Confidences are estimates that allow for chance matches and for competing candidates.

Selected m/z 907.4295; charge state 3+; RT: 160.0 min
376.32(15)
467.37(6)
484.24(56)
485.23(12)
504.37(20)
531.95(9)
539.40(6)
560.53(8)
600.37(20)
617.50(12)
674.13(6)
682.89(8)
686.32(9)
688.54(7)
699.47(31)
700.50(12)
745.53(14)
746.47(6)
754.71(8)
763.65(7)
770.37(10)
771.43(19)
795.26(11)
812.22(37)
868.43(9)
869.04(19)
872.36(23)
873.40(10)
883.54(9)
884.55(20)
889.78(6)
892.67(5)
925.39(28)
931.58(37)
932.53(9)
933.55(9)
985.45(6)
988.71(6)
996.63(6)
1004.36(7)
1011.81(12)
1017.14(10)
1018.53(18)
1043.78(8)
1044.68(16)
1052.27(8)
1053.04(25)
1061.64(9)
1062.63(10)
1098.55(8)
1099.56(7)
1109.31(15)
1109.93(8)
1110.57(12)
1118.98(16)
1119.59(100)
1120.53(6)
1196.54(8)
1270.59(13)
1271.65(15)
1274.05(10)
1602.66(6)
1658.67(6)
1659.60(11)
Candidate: [TMT6plex]-LQEVPHEGPMC[Carbamidomethyl]DLLWSDPDD[Dehydrated]R
Estimated probability: 0.40
Also possible: [TMT6plex]-LQEVPHEGPMC[Carbamidomethyl]DLLWSDPD[Dehydrated]DR (0.40); something else (0.20)
Observed mass: 2719.267 Da
Peak annotations (best match):
b8: 1119.59
y4: 484.24
b12 2+: 812.22
b4: 699.47
b14 2+: 925.39
y7: 872.36
b3: 600.37
b17 2+: 1118.98
b11-H2O 2+: 745.53
y4 13C: 485.23
b4 13C: 700.50
y17 2+: 1011.81
y7 13C: 873.40
b7: 1062.63
b20 2+: 1274.05
b6: 933.55
b16 2+: 1061.64
b13 2+: 868.43
y6: 686.32
b7 2+: 531.95
b8 2+: 560.53
y9: 1098.55
y10-NH3: 1196.54
b11 2+: 754.71
y9 13C: 1099.56
y8: 985.45
y14: 1658.67
b6 2+: 467.37
b8 13C: 1120.53

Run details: The sample analysed here came from Homo sapiens. Experimental condition: run type: fraction series; strain: Jurkat; material: cells; health: T-cell acute lymphoblastic leukemia cell line; time: 4 hours; tmt channels: vehicle (DMSO) x3, ALV1 1 µM, ALV2 1 µM; fraction: 7. Protein cleavage by trypsin. The fragmentation method was CID, and the measurements were made on Orbitrap Fusion Lumos. The fragment scans are low resolution (about ±0.5 m/z).